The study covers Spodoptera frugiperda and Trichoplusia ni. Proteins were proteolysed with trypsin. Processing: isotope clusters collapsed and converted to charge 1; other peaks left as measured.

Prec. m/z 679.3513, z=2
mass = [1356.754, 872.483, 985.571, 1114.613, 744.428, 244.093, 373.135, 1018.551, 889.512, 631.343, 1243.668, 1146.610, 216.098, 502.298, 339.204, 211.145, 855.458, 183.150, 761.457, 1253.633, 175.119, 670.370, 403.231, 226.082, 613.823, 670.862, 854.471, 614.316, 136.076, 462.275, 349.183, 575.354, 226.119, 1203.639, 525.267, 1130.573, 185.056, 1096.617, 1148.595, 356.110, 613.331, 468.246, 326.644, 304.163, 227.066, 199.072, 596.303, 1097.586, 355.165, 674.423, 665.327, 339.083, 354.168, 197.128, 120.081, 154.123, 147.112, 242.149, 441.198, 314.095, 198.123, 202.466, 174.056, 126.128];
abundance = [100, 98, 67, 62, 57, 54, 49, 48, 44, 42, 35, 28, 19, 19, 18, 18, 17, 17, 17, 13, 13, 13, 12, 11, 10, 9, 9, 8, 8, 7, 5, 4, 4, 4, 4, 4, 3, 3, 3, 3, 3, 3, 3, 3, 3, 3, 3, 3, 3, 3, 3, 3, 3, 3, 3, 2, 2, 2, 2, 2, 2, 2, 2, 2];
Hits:
- NEEIQIEVVER	99%
Modified residues: none | Elemental formula: C57H96N16O22 | Monoisotopic mass: 1356.6885 Da | Matched intensity: 55% | Cleavages seen: 9 of 10 | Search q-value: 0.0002 | Measured neutral mass: 1356.688 Da
Fragment annotation: 175.119: y1; 216.098: a2; 226.082: b2-H2O; 227.066: b2-NH3; 242.149: internal IQ; 244.093: b2; 304.163: y2; 356.110: b3-NH3; 373.135: b3; 403.231: y3; 502.298: y4; 613.331: y5-H2O; 613.823: y10-NH3++; 614.316: y5-NH3; 631.343: y5; 744.428: y6; 854.471: y7-H2O; 855.458: y7-NH3; 872.483: y7; 985.571: y8; 1097.586: y9-NH3; 1114.613: y9